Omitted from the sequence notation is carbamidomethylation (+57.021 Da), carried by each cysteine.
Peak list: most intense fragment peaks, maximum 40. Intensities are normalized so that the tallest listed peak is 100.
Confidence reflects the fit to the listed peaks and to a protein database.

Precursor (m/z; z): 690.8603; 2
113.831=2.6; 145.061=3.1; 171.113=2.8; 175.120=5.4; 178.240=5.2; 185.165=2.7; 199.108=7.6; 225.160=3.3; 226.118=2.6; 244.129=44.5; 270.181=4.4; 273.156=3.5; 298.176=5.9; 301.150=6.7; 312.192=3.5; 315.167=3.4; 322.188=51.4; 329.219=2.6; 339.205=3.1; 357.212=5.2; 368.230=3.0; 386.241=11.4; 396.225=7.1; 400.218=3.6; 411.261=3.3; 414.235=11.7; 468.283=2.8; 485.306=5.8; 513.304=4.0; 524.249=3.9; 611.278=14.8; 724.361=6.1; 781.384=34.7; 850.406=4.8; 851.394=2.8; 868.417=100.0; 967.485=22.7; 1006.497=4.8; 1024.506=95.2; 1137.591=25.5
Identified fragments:
| m/z | ion |
|---|---|
| 175.120 | y1+ |
| 322.188 | y2+ |
| 524.249 | y4+ |
| 611.278 | y5+ |
| 724.361 | y6+ |
| 781.384 | y7+ |
| 868.417 | y8+ |
| 967.485 | y9+ |
| 1024.506 | y10+ |
| 1137.591 | y11+ |
| 145.061 | b2+ |
| 244.129 | b3+ |
| 357.212 | b4+ |
| 414.235 | b5+ |
| 513.304 | b6+ |
| 850.406 | y8-H2O+ |
| 851.394 | y8-NH3+ |
| 1006.497 | y10-H2O+ |
| 226.118 | b3-H2O+ |
| 339.205 | b4-H2O+ |
| 396.225 | b5-H2O+ |
| 329.219 | a4+ |
| 386.241 | a5+ |
| 485.306 | a6+ |
| 171.113 | internal LG |
| 270.181 | internal GVL |
| 301.150 | internal GVSG |
Likeliest peptide: SGVLGVSGLSSDFR
Reliability: 0.50
Alternative assignments: SGVLGVSGISSDFR, probability 0.50
Measured neutral mass: 1379.706 Da

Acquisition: Species sampled: Moorella thermoacetica ATCC 39073. Proteomics of the Moorella thermoacetica-CdS photosynthetic biohybrid system, aiming to clarify electron transport, CO2 fixation and energy production. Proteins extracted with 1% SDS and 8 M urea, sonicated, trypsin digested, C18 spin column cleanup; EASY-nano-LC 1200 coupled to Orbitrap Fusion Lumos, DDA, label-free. The sample: strain: ATCC 39073. Proteins were subjected to digestion with trypsin. Which instrument and fragmentation? Orbitrap Fusion Lumos and HCD.